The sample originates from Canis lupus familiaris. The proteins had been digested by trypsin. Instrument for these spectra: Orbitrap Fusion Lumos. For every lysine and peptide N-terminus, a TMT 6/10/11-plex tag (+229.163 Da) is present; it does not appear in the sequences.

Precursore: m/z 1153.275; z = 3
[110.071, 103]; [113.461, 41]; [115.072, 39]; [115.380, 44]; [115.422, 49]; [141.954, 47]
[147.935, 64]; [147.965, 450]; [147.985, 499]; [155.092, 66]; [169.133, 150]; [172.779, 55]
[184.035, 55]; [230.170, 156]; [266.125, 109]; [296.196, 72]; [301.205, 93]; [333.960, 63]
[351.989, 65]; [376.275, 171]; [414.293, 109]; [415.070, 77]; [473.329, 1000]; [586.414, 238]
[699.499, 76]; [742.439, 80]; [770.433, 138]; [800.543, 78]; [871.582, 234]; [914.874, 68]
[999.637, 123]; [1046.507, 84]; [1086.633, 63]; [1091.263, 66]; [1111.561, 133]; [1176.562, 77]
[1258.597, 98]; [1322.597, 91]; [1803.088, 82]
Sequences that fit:
* ALNQNM[+15.9949]EEM[+15.9949]PVVFEDVTLHQATILPK (probable, 90%)
Formula: C147[13C]8H251N35[15N]2O47S2; Monoisotopic mass: 3456.8039 Da; Matched intensity: 60%; Backbone bonds with an ion: 12 of 25; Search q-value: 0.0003; Stretches of unproven order: N3-N5, M6-E7, E8-M9, P10-H19
Identified fragments: 473.33 [y2] | 586.41 [y3] | 871.58 [y6] | 376.28 [y1] | 230.17 [whole tag] | 770.43 [b5] | 1111.56 [b8-64] | 999.64 [y7] | 414.29 [b2] | 266.13 [int(HQ)] | 110.07 [imm(H)] | 1258.60 [b9-64] | 301.21 [b1] | 1322.60 [b9] | 1046.51 [b7] | 742.44 [a5] | 800.54 [y5] | 699.50 [y4] | 296.20 [int(PVV)]